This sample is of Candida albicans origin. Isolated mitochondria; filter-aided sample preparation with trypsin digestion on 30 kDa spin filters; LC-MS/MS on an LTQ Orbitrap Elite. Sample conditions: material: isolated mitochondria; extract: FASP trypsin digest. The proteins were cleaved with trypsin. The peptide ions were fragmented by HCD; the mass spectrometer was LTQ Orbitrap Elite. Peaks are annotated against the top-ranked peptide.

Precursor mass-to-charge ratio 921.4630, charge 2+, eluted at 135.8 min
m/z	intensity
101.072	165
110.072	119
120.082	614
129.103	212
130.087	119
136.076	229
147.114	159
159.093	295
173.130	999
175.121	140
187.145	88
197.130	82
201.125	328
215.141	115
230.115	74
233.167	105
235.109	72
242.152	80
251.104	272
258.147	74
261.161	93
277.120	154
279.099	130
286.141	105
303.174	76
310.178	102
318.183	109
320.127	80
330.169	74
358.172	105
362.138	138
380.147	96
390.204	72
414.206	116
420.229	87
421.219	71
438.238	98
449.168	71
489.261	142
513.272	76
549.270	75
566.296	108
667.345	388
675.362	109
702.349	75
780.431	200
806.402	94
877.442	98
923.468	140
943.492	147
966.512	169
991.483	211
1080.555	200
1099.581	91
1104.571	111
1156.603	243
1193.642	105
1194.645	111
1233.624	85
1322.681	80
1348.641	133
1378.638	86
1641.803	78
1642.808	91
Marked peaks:
101.072  imm Q
120.082  imm F
129.103  y1-H2O
130.087  y1-NH3
136.076  imm Y
147.114  y1
159.093  imm W
173.130  a2
187.145  int IT-CO
197.130  int IT-H2O
201.125  b2
215.141  int IT
230.115  int TQ
258.147  b3
277.120  int FE
310.178  y2
320.127  int GDF
358.172  int TQQ
390.204  int FEL
420.229  y3-H2O
438.238  y3
449.168  int GDFE
549.270  y4-NH3
566.296  y4
667.345  y5
780.431  y6
966.512  y7
1080.555  y8
1193.642  y9
1194.645  y9 isotope
1322.681  y10
1641.803  y13
1642.808  y13 isotope
Best match: TVGDFELNWITQQYK
Match confidence: 99%
Formula: C85H124N20O26; Theoretical neutral mass: 1840.8996 Da; Explained intensity: 62%; Bonds covered: 12 of 14; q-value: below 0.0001; Residues the ladder does not order: T1-V2, D4-F5
Likely co-fragmented peptide: DYTLDELNAMSVWQR [z=2] - y1 175.121, b2 279.099, b3 380.147, y3 489.261, y5 675.362, y6 806.402, y7 877.442, y8 991.483, y9 1104.571, y11 1348.641